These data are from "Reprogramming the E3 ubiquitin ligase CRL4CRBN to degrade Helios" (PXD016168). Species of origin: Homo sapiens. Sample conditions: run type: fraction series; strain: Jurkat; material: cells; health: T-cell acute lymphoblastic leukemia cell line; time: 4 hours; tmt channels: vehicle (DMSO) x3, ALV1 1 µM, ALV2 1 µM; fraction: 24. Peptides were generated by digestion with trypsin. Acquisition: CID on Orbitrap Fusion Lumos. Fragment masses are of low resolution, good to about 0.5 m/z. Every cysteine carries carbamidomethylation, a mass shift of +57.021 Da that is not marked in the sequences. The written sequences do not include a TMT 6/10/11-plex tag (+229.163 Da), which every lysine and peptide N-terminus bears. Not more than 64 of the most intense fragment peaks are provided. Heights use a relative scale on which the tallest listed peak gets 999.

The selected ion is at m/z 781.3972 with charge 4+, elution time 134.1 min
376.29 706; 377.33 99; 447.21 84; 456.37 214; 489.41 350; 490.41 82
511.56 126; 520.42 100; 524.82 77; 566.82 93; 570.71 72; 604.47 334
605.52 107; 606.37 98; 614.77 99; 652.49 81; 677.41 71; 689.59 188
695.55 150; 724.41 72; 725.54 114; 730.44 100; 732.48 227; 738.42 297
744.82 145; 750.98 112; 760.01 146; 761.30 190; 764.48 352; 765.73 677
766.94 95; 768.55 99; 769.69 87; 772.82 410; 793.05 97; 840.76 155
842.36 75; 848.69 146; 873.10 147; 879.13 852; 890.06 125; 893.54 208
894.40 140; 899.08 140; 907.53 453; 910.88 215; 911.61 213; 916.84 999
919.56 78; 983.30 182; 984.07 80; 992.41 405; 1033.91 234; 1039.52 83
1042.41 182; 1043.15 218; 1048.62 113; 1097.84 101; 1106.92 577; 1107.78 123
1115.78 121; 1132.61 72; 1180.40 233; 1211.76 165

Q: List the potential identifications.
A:
* HYTVYPPPHQVFTWTQM(ox)CDIK - 0.99

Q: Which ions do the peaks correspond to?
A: 376.29 [y1+], 489.41 [y2+], 604.47 [y3+], 764.48 [y4+], 911.61 [y5+], 456.37 [y5++], 1039.52 [y6+], 520.42 [y6++], 570.71 [y7++], 1115.78 [y16++], 919.56 [y20+++], 730.44 [b4+], 893.54 [b5+], 725.54 [b10++], 848.69 [b12++], 899.08 [b13++], 992.41 [b14++], 1106.92 [b16++], 1180.40 [b17++], 879.13 [b19+++], 916.84 [b20+++], 890.06 [b13-H2O++], 377.33 [y1+ isotope], 490.41 [y2+ isotope], 605.52 [y3+ isotope], 894.40 [b5+ isotope]

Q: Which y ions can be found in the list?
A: y1, y2, y3, y4, y5, y6, y7, y16 and y20.

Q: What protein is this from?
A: Uracil-DNA glycosylase (UNG, P13051), residues 124 to 144.